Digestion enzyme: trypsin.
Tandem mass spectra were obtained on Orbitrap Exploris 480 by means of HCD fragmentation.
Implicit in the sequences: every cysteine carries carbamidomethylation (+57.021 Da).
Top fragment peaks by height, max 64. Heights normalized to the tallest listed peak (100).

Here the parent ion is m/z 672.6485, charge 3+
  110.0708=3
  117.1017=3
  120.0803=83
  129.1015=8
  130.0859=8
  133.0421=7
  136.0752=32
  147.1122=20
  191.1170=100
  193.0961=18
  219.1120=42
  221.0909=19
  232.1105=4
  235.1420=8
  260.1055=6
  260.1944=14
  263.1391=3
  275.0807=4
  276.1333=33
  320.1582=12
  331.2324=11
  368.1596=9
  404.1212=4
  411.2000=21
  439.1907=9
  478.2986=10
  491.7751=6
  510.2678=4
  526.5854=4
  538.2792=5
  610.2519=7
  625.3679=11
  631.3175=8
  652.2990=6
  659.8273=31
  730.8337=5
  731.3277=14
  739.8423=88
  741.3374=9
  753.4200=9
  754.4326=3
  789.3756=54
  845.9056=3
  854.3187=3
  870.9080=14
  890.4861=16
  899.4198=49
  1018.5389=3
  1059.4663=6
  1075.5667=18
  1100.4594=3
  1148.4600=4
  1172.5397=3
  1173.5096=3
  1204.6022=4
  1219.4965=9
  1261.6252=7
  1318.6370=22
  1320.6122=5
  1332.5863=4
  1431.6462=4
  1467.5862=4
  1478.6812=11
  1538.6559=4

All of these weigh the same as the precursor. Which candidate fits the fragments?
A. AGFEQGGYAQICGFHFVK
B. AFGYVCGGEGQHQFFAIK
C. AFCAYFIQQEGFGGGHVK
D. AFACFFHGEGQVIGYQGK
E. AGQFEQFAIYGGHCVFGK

AFGYVCGGEGQHQFFAIK, option B.

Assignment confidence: confident
Ions assigned: 147.1122 -> y1, 260.1944 -> y2, 331.2324 -> y3, 478.2986 -> y4, 625.3679 -> y5, 753.4200 -> y6, 890.4861 -> y7, 1018.5389 -> y8, 1075.5667 -> y9, 538.2792 -> y9++, 1204.6022 -> y10, 1261.6252 -> y11, 631.3175 -> y11++, 1318.6370 -> y12, 659.8273 -> y12++, 1478.6812 -> y13, 739.8423 -> y13++, 789.3756 -> y14++, 870.9080 -> y15++, 899.4198 -> y16++, 219.1120 -> b2, 276.1333 -> b3, 439.1907 -> b4, 1538.6559 -> b14, 129.1015 -> y1-H2O, 130.0859 -> y1-NH3, 730.8337 -> y13-H2O++, 731.3277 -> y13-NH3++, 191.1170 -> a2, 411.2000 -> a4, 193.0961 -> int. GY-CO, 221.0909 -> int. GY, 232.1105 -> int. VC-CO, 235.1420 -> int. YV-CO, 260.1055 -> int. VC, 263.1391 -> int. YV, 275.0807 -> int. CGG, 320.1582 -> int. GYV, 368.1596 -> int. FGY, 404.1212 -> int. CGGE, 110.0708 -> immonium H, 120.0803 -> immonium F, 133.0421 -> immonium C(cam), 136.0752 -> immonium Y